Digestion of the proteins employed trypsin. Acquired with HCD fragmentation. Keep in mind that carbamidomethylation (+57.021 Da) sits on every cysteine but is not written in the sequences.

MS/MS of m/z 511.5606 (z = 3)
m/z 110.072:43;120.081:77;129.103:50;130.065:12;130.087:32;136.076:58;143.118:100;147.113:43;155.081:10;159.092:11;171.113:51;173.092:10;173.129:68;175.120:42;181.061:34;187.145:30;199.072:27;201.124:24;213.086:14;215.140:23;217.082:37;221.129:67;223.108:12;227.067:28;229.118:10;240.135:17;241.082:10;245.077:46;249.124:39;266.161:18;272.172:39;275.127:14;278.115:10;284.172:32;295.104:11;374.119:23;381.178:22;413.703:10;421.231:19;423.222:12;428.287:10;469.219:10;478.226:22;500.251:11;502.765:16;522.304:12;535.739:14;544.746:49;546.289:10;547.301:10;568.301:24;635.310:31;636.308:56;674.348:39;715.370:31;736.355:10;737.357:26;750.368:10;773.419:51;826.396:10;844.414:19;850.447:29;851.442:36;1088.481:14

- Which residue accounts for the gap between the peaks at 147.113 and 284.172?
  Here the gap is 137.059, a match for histidine (H) with its residue mass of 137.059.

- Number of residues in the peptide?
  Residues: 12.

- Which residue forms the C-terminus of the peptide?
  K (lysine).

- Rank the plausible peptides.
  EDSLDEEFFHHK (confident)

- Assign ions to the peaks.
  immonium F at 120.081, y1-H2O at 129.103, y8^2 at 544.746, b2 at 245.077, y1 at 147.113, immonium H at 110.072, a2 at 217.082, y1-NH3 at 130.087, y2 at 284.172, y5 at 715.370, b2-H2O at 227.067, y4 at 568.301, internal DEE at 374.119, y7-H2O^2 at 478.226, y3 at 421.231, y6 at 844.414, y2-H2O at 266.161, y8-H2O^2 at 535.739, y8 at 1088.481, y6-H2O at 826.396, y6-H2O^2 at 413.703

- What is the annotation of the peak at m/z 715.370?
  The identity of the m/z 715.370 peak is y5: the last 5 residues (FFHHK), charge 1+.

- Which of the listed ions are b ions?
  b2.

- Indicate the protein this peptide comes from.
  Transport and Golgi organization protein 1 homolog (MIA3, Q5JRA6), residues 684 to 695.

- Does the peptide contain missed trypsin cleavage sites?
  Zero missed sites.